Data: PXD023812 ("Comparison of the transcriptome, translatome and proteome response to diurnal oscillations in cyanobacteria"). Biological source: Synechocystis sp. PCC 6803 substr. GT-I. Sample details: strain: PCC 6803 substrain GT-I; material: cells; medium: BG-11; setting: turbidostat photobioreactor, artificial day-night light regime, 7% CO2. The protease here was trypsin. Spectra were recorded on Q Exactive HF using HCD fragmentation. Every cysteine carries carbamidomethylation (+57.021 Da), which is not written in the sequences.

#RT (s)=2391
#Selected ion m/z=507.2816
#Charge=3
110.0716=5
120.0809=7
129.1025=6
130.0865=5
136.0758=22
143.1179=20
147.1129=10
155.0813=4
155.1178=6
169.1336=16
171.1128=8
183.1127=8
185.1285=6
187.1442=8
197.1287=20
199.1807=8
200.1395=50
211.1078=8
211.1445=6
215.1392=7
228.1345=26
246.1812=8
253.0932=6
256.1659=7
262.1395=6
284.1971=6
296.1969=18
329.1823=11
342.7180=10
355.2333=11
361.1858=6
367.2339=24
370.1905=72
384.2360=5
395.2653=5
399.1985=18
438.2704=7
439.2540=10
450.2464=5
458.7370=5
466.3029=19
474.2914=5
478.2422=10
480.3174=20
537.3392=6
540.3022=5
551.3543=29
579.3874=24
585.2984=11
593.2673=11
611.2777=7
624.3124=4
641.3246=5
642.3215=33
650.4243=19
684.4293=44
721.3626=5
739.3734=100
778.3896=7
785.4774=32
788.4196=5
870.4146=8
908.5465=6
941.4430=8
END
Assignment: VPVVAIAMPGSVHDK
Probability correct: 0.98
Mass error: +0.1 ppm | Intensity explained: 63% | Cleavages seen: 12 of 14 | From protein: Glutamine--fructose-6-phosphate aminotransferase [isomerizing] (glmS, P72720) | Residues: 537-551 | Measured neutral mass: 1518.823 Da | Order not shown by the fragments: V1-P2, S11-V12
Annotated peaks:
147.1129: y1 +K
262.1395: y2 +D
399.1985: y3 +H
585.2984: y5 +SV
642.3215: y6 +G
739.3734: y7 +P
370.1905: y7^2
870.4146: y8 +M
941.4430: y9 +A
197.1287: b2 +VP
296.1969: b3 +V
395.2653: b4 +V
466.3029: b5 +A
579.3874: b6 +I
650.4243: b7 +A
129.1025: y1-H2O
130.0865: y1-NH3
624.3124: y6-H2O
721.3626: y7-H2O
361.1858: y7-H2O^2
169.1336: a2
143.1179: internal VA-CO
155.0813: internal PG
171.1128: internal VA
185.1285: internal AI
253.0932: internal HD
256.1659: internal AIA
284.1971: internal VAI
355.2333: internal VAIA
367.2339: internal PVVA
478.2422: internal PGSVH
480.3174: internal PVVAI
551.3543: internal PVVAIA
593.2673: internal PGSVHD
110.0716: imm(H)